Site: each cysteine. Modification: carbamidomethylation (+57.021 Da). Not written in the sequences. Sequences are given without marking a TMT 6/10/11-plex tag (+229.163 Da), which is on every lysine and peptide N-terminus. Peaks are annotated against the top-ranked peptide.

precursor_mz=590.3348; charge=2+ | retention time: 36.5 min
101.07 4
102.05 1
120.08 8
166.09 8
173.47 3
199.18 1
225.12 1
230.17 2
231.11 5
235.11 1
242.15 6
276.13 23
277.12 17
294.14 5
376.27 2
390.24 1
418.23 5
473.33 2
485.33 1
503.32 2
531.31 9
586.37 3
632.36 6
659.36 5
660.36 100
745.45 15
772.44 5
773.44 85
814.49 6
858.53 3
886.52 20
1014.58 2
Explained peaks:
166.09: y1
294.14: y2
418.23: b2
531.31: b3
660.36: b4
773.44: b5
886.52: b6
1014.58: b7
276.13: y2-H2O
277.12: y2-NH3
390.24: a2
503.32: a3
632.36: a4
745.45: a5
858.53: a6
242.15: internal IQ
101.07: imm. Q
102.05: imm. E
120.08: imm. F
230.17: intact tag
Ranked matches:
1) GMLEIIQF	99%
Modified residues: only the fixed ones
Formula: C52[13C]4H91N10[15N]O14S
Calculated mass: 1178.6572 Da
Backbone bonds with an ion: 6 of 7
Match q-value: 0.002
Protein match: Glycerol-3-phosphate dehydrogenase [NAD(+)] (CTHT_0056030, G0SC59)
Position in protein: 294-301
Taxon: Chaetomium thermophilum
Termini: one end was not made by the enzyme
Residues whose order the peaks leave open: G1-M2

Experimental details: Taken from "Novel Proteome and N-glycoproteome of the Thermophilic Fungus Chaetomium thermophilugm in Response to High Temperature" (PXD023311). The sample comes from Thermochaetoides thermophila. The proteins underwent trypsin digestion. Data were collected with HCD fragmentation on Q Exactive Plus.